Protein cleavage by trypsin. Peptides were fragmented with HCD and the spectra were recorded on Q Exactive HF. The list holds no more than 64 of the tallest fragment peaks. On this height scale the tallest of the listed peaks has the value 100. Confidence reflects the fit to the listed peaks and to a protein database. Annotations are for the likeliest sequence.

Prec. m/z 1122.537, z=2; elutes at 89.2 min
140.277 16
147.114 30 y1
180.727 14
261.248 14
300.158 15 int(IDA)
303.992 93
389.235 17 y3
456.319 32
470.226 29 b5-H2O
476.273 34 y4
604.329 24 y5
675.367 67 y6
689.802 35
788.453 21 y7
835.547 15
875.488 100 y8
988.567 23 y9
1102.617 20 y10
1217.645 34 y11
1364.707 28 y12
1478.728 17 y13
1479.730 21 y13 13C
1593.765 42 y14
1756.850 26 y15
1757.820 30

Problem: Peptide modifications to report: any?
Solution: No, there is none to report.

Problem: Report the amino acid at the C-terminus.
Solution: Lysine, K.

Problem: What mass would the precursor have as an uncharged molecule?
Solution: 2243.059 Da, found by subtracting 1.00728 from the m/z and multiplying the difference by 2.

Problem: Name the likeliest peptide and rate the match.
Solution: TSIDAYDNFDNISLAQSLEK
Confidence: firm, 99%
Runners-up: nothing close

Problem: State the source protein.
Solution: Clathrin heavy chain (cltcb, A0A8M2B3R2), residues 1482 to 1501.

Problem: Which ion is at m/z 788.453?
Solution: The peak at m/z 788.453 is assigned to y7, which represents the last 7 residues (LAQSLEK), charge 1+.